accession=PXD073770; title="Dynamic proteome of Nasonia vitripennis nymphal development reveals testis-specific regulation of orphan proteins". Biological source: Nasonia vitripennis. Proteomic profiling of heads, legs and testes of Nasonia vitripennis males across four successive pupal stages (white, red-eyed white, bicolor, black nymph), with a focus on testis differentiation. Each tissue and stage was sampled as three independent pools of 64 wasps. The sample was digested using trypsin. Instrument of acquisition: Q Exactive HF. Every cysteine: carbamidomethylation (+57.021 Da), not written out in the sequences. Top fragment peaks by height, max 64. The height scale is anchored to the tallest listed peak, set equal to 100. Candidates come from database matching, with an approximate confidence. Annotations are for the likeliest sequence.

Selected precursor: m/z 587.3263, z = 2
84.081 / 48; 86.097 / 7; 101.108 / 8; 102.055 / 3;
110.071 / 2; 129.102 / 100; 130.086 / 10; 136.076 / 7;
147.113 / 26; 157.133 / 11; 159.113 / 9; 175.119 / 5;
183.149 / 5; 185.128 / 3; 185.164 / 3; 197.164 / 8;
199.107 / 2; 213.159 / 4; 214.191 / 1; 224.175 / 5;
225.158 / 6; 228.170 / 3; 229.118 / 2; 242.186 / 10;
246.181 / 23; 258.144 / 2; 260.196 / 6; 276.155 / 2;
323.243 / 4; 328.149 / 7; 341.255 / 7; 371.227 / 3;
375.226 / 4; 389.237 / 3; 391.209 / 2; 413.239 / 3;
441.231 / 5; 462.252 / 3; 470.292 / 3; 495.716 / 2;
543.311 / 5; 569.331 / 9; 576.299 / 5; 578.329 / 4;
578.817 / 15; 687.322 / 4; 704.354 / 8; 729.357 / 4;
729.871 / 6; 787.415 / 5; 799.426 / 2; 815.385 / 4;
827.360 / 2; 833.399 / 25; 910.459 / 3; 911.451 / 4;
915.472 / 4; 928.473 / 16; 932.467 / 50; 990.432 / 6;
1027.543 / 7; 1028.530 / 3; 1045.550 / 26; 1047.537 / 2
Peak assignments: 147.113 y(1)+ +K | 246.181 y(2)+ +V | 375.226 y(3)+ +E | 462.252 y(4)+ +S | 576.299 y(5)+ +N | 704.354 y(6)+ +Q | 833.399 y(7)+ +E | 932.467 y(8)+ +V | 1045.550 y(9)+ +L | 242.186 b(2)+ +KL | 341.255 b(3)+ +V | 470.292 b(4)+ +E | 799.426 b(7)+ +QNS | 928.473 b(8)+ +E | 1027.543 b(9)+ +V | 129.102 y(1)-H2O+ | 130.086 y(1)-NH3+ | 228.170 y(2)-H2O+ | 687.322 y(6)-NH3+ | 815.385 y(7)-H2O+ | 1028.530 y(9)-NH3+ | 224.175 b(2)-H2O+ | 225.158 b(2)-NH3+ | 323.243 b(3)-H2O+ | 391.209 b(7)-H2O++ | 910.459 b(8)-H2O+ | 911.451 b(8)-NH3+ | 101.108 a(1)+ | 214.191 a(2)+ | 578.817 parent-NH3++ | 185.164 int. LV-CO | 213.159 int. LV | 229.118 int. VE | 84.081 imm(K-NH3) | 86.097 imm(L/I) | 102.055 imm(E)
Best candidate: KLVEQNSEVK 99%
Chemical formula: C50H88N14O18 | Monoisotopic mass: 1172.6401 Da | Error: -1.7 ppm | Matched intensity: 77% | Backbone bonds with an ion: 9 of 9 | Precursor neutral mass: 1172.638 Da